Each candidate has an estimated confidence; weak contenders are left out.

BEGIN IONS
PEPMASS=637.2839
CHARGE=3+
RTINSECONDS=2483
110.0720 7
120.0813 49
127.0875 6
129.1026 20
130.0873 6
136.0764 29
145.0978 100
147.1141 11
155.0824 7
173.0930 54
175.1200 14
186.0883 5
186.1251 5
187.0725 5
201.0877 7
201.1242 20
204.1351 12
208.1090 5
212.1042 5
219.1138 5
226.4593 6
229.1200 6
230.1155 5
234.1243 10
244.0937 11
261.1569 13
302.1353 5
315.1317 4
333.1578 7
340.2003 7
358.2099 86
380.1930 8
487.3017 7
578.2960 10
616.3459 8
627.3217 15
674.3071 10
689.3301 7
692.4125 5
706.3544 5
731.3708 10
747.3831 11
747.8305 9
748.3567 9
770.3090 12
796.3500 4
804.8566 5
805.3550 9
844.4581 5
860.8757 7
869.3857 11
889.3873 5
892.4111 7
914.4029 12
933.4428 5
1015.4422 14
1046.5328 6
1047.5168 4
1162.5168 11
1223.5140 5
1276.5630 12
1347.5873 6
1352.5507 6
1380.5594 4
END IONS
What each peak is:
147.1141: y1+ +K
204.1351: y2+ +G
261.1569: y3+ +G
358.2099: y4+ +P
578.2960: y6+ +GY
706.3544: y7+ +Q
914.4029: y9+ +GE[Cation:Na]
1015.4422: y10+ +T
1162.5168: y11+ +F
1276.5630: y12+ +N
1347.5873: y13+ +A
674.3071: y13++
747.8305: y14++ +F
804.8566: y15++ +N
869.3857: y16++ +E
173.0930: b2+ +TA
302.1353: b3+ +E
129.1026: y1-H2O+
130.0873: y1-NH3+
186.1251: y2-H2O+
340.2003: y4-H2O+
689.3301: y7-NH3+
796.3500: y15-NH3++
860.8757: y16-NH3++
155.0824: b2-H2O+
145.0978: a2+
186.0883: internal-AN
201.0877: internal-AE
212.1042: internal-PGG
219.1138: internal-FA
244.0937: internal-EN
315.1317: internal-AEN
333.1578: internal-NFA
120.0813: imm(F)
136.0764: imm(Y)
805.3550: y15++ M+1
Plausible peptides:
#1 TAENFANFTGEQGYPGGK + a sodium ion in place of a proton (+21.982 Da) (site open) (90%)
Protein's organism: Triticum aestivum

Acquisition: Proteins were subjected to digestion with trypsin. Fragmented by HCD.